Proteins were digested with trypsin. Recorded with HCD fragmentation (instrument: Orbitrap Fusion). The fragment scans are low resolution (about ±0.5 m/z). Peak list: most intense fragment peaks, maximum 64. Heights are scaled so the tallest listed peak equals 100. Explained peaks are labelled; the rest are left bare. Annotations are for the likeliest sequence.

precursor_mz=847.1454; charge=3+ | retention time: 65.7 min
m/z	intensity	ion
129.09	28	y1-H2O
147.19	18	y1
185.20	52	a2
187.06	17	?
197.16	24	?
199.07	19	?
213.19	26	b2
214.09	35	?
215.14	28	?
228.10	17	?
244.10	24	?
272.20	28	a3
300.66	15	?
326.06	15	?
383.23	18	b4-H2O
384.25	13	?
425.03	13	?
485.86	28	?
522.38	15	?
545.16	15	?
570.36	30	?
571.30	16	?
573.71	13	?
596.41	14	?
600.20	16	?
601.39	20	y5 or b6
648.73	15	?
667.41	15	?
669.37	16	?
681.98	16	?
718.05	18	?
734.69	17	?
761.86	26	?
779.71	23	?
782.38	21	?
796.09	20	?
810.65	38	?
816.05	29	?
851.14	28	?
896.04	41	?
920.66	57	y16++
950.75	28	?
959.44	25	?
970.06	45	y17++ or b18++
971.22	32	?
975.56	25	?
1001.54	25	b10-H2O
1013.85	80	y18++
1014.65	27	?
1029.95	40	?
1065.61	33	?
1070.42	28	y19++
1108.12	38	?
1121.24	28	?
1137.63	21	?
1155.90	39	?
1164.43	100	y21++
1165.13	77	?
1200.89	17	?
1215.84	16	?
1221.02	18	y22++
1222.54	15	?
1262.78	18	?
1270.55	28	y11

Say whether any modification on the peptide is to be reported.
No, none to report.

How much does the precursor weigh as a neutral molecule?
Using (m/z − 1.00728) × 3, the mass is 2538.414 Da.

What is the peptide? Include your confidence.
1) VISTLSVGFDHLALDEIKQRGIK: 0.99

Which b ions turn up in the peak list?
b2.

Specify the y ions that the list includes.
y1, y11, y16, y18, y19, y21 and y22.

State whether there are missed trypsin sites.
n = 2; after K18 and R20.

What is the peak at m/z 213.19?
Peak m/z 213.19 -> b2: the first 2 residues (VI), charge 1+.